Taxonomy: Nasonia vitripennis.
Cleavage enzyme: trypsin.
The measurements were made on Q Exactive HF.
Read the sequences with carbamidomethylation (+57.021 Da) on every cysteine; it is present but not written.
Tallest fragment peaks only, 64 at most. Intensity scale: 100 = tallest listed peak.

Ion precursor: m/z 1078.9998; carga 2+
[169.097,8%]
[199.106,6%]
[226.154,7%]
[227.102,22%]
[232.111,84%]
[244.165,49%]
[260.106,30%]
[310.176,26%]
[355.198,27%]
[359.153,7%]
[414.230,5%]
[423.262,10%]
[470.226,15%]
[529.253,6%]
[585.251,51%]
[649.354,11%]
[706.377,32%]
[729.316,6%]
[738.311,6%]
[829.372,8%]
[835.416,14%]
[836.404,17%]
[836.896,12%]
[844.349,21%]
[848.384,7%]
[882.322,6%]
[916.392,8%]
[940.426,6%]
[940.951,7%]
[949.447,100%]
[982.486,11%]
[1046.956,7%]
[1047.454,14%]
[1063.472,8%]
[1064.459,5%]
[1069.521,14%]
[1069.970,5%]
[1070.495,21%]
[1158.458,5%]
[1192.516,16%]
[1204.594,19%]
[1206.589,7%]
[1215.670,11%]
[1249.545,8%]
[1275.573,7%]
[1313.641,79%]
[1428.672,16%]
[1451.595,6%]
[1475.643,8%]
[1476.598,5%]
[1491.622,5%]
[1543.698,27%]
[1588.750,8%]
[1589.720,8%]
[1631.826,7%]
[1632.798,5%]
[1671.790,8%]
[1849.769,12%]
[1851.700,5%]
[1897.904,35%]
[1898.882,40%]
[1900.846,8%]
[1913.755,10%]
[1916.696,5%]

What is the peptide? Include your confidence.
CVPEKDDPFSFEGPEIYK
ID confidence: 0.99

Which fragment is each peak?
ion	m/z
internal-PE-28	199.106
internal-PE	227.102
a2	232.111
b2	260.106
y2	310.176
internal-PEK	355.198
internal-KDD	359.153
y3	423.262
internal-PEKD	470.226
internal-PEKDD	585.251
y5	649.354
y6	706.377
b6	729.316
y7	835.416
y14^2+	836.404
b7	844.349
y16^2+	949.447
y8	982.486
y9	1069.521
y11	1313.641
y12	1428.672
b13-17	1491.622
y13	1543.698
y14	1671.790
y16	1897.904